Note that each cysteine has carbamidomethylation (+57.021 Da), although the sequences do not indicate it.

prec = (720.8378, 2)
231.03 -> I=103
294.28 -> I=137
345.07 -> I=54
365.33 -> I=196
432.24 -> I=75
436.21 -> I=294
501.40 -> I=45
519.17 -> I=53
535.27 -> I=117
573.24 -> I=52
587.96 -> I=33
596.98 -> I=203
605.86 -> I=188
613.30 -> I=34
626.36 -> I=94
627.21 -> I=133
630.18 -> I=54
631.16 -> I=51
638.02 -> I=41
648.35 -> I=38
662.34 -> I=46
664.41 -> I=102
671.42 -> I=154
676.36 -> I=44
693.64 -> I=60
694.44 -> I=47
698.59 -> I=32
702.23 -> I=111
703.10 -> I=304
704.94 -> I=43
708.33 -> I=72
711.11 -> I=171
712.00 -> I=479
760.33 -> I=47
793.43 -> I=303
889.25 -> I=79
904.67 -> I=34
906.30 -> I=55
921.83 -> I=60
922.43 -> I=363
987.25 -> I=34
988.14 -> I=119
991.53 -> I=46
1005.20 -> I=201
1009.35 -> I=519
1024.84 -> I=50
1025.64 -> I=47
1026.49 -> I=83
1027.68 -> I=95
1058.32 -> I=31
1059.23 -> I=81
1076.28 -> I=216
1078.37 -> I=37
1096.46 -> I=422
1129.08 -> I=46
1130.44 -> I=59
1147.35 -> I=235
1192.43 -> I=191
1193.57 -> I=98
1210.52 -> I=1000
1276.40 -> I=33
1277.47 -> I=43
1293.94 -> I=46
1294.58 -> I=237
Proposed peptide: VMNSSEEEVAAFK
Match probability: 99%
Not ruled out: none
Formula: C61H97N15O23S
Explained intensity: 76%
Bond coverage: 12 of 12
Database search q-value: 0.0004
Source protein: Copper amine oxidase-like N-terminal domain-containing protein (CLNEO_20600, A0A136WDV8)
Observed mass: 1439.661 Da
Stretches of unproven order: none
Annotated peaks:
1210.52  y11
1009.35  y9
712.00  precursor-H2O(2+)
1096.46  y10
922.43  y8
793.43  y7
436.21  y4
1294.58  b12
1147.35  b11
1076.28  b10
596.98  y11-H2O(2+)
1005.20  b9
365.33  y3
1192.43  y11-H2O
605.86  y11(2+)
671.42  y12(2+)
294.28  y2
535.27  y5
231.03  b2
664.41  y6
1193.57  y11-H2O+i
889.25  b8-NH3
432.24  b4
1130.44  b11-NH3
906.30  b8
630.18  b6-H2O
345.07  b3
519.17  b5
760.33  b7-NH3
991.53  y9-H2O
1277.47  b12-NH3
648.35  b6
1078.37  y10-H2O
987.25  b9-H2O
1276.40  b12-H2O
1058.32  b10-H2O

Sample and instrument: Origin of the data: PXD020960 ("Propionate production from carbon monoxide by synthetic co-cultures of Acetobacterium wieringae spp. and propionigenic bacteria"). The study covers Acetobacterium wieringae and Anaerotignum neopropionicum DSM 3847. Recorded for this sample: strain: Acetobacterium wieringae strain JM + Anaerotignum neopropionicum DSM 3847; material: cell pellet; treatment: carbon monoxide with 20 mM acetate; medium: basal medium with 1 mM formate, 0.1 g/L yeast extract, 20 mM acetate, CO/N2/CO2 (50:30:20) headspace; time: day 15; extract: SDS lysate, in-gel trypsin digest; fraction: gel slice 2. Digestion protease: trypsin. Fragmentation: CID; instrument: LTQ Orbitrap. The fragment scans are low resolution (about ±0.5 m/z).